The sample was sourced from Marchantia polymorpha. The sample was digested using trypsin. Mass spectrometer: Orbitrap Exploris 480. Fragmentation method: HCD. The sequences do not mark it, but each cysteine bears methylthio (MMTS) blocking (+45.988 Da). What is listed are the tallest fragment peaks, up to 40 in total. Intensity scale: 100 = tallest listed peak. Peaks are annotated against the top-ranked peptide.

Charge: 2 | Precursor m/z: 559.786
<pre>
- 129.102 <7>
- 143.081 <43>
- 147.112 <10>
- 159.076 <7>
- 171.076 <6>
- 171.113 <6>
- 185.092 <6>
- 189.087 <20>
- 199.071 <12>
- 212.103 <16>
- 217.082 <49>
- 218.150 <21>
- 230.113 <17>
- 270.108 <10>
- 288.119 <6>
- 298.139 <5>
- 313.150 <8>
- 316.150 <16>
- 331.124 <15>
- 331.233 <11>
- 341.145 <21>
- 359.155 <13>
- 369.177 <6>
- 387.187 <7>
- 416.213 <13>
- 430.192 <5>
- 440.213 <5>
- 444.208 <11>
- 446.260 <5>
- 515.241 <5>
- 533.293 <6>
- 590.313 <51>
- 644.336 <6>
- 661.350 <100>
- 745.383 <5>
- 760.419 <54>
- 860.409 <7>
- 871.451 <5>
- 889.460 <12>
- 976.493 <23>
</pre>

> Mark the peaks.
y1 +K at 147.112 | y2 +A at 218.150 | y3 +I at 331.233 | y4 +D at 446.260 | y5 +S at 533.293 | y6 +G at 590.313 | y7 +A at 661.350 | y8 +V at 760.419 | y9 +E at 889.460 | y10 +S at 976.493 | b2 +AA at 143.081 | b3 +S at 230.113 | b4 +E at 359.155 | y1-H2O at 129.102 | y9-H2O at 871.451 | b3-H2O at 212.103 | b4-H2O at 341.145 | b5-H2O at 440.213 | internal-AS at 159.076 | internal-VA at 171.113 | internal-SE-CO at 189.087 | internal-SE-H2O at 199.071 | internal-SE at 217.082 | internal-ASE-H2O at 270.108 | internal-ASE at 288.119 | internal-SEV-H2O at 298.139 | internal-SEV at 316.150 | internal-AGSD at 331.124 | internal-ASEV at 387.187

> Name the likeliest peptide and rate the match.
AASEVAGSDIAK, probability 99%

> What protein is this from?
C2 NT-type domain-containing protein (AXG93_2884s1090, A0A176WNA3), residues 553 to 564.

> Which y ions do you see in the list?
y1, y2, y3, y4, y5, y6, y7, y8, y9 and y10.

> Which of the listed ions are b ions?
b2, b3 and b4.

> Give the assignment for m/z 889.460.
Ion: y9. m/z: 889.460. Corresponds to the last 9 residues (EVAGSDIAK), charge 1+.